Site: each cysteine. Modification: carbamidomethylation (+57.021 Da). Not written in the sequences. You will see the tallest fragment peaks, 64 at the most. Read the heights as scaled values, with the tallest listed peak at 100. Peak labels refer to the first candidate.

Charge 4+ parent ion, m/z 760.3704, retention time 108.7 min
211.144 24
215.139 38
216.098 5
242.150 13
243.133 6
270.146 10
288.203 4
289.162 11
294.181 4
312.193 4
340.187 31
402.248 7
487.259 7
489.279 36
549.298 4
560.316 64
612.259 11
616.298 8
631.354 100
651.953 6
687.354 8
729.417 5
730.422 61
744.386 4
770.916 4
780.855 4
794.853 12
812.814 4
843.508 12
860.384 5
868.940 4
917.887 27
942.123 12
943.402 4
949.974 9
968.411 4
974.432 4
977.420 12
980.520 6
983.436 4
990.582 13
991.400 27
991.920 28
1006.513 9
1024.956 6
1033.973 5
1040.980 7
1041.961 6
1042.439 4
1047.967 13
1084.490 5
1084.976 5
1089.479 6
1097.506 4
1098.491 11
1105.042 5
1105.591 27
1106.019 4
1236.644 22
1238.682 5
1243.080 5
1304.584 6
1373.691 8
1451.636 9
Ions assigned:
631.354  y6
560.316  y5
730.422  y7
215.139  b2
489.279  y4
340.187  internal PLE
1105.591  y10
211.144  internal PL
1236.644  y11
990.582  y9
242.150  internal VAA
942.123  y24^3
843.508  y8
1098.491  b18^2
687.354  y12^2
616.298  internal PLEFE
1373.691  y12
402.248  y3
487.259  internal PLEF
1040.980  y18^2
1024.956  b17^2
243.133  internal LE
1089.479  b18-H2O^2
1243.080  y21^2
216.098  internal TN
294.181  b3-H2O
312.193  b3
288.203  y2
Match: ITPLEFEKDDDTNFHMDFIVAASNLR (confidence 99%)
Modified residues: none; Bond coverage: 15 of 25; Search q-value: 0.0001; Source protein: E1 ubiquitin-activating enzyme (A0A8R2AJ07); Neutral mass: 3037.452 Da

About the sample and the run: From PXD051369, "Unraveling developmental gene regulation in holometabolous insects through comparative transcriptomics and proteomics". The sample under study is from Bombyx mori. Recorded for this sample: material: whole animal; time: egg, freshly laid (white); stage: egg. The protease here was trypsin. Instrument used: Orbitrap Exploris 480. Fragmentation used: HCD.